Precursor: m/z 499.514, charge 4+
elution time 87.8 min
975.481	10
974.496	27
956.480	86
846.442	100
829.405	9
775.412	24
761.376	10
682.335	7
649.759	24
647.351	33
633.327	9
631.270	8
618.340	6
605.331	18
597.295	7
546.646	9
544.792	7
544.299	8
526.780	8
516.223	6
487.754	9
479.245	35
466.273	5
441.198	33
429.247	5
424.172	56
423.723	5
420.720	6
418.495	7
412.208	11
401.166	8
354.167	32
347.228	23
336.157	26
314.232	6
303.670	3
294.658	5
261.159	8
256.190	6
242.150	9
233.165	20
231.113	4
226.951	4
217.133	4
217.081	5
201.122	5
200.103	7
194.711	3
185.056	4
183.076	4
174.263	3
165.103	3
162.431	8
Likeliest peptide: IKDEFQFLQAQYHSLK 0.99
Formula: C93H139N23O26
Calculated mass: 1994.0262 Da
Explained intensity: 57%
Backbone bonds with an ion: 8 of 15
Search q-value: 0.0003
Precursor neutral mass: 1994.027 Da
Residues the ladder does not order: I1-F5, Y12-H13, S14-K16
Peak assignments: 347.228 y3+; 647.351 y5+; 775.412 y6+; 846.442 y7+; 423.723 y7++; 974.496 y8+; 487.754 y8++; 544.299 y9++; 633.327 b5+; 761.376 b6+; 466.273 y4-H2O+; 829.405 y7-NH3+; 956.480 y8-H2O+; 479.245 y8-NH3++; 605.331 a5+; 200.103 internal QA; 201.122 internal SL; 233.165 internal FL-CO; 242.150 internal LQ; 261.159 internal FL

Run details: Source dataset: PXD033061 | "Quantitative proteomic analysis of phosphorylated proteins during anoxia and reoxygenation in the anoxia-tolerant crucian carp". Source organism: Carassius carassius. Sample conditions: material: brain; extract: phosphopeptides (TiO2 enrichment). The enzyme used for digestion was trypsin. Recorded on Q Exactive.